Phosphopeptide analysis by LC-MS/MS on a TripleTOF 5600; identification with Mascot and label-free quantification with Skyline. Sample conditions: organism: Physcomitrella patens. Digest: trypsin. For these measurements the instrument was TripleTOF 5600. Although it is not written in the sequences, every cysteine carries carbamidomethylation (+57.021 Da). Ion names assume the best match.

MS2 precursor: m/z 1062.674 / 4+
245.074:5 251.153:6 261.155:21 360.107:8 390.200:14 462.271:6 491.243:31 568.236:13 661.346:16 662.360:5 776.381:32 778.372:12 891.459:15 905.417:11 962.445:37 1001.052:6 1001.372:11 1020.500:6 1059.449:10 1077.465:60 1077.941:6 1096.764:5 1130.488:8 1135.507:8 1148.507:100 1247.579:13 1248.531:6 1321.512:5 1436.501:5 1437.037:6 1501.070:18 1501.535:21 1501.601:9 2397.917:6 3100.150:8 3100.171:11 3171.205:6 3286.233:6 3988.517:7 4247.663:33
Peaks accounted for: b2 at 251.153, y3 at 261.155, int(DDE) at 360.107, y4 at 390.200, y5 at 491.243, b5 at 568.236, y7 at 661.346, y8 at 776.381, b7 at 778.372, b8 at 891.459, y9 at 905.417, y10 at 962.445, b26+++ at 1001.052, b9 at 1020.500, y11-H2O at 1059.449, y11 at 1077.465, y12-H2O at 1130.488, b10 at 1135.507, y12 at 1148.507, y13 at 1247.579, b23++ at 1321.512, b26++ at 1501.070, b21 at 2397.917, b27 at 3100.171, b28 at 3171.205, b29 at 3286.233, prec at 4247.663
ID: LHSDDPIIEDGKDDDDEDEDEDEDDEVADGEDGLTEGGK [0.90]
Explained intensity: 84%
Backbone bonds with an ion: 18 of 38
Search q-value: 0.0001
Order not fixed by the main ion series: L1-H2, S3-D5, P6-I7, G11-E21, D22-E23, D24-E26, G33-L34, G37-K39